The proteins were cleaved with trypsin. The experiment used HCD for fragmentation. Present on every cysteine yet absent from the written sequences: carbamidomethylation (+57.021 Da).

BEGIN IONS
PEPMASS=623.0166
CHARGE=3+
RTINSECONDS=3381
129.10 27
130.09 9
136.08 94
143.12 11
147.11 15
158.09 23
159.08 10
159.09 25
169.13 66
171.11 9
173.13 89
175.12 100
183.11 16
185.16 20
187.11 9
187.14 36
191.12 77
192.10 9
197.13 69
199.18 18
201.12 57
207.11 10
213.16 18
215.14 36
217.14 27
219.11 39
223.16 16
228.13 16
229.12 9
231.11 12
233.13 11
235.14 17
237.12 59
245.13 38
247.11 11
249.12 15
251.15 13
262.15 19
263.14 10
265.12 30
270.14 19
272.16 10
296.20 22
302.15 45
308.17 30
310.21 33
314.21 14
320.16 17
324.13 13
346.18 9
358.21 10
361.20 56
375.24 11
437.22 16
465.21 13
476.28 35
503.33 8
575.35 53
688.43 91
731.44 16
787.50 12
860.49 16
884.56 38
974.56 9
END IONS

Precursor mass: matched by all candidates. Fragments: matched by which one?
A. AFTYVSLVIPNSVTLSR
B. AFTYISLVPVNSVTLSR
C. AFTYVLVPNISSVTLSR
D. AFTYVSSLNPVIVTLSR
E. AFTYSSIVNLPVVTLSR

D; AFTYVSSLNPVIVTLSR. b and y ions that find a matching peak: 7 for A, 7 for B, 7 for C, 10 for D and 8 for E.

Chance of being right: 0.99
Assignments: 136.08 (imm(Y)), 158.09 (y1-NH3), 175.12 (y1), 191.12 (a2), 219.11 (b2), 245.13 (y2-NH3), 262.15 (y2), 296.20 (internal IVT-H2O), 302.15 (b3-H2O), 310.21 (internal PVI), 314.21 (internal IVT), 320.16 (b3), 358.21 (y3-NH3), 375.24 (y3), 465.21 (b4-H2O), 476.28 (y4), 575.35 (y5), 688.43 (y6), 787.50 (y7), 884.56 (y8)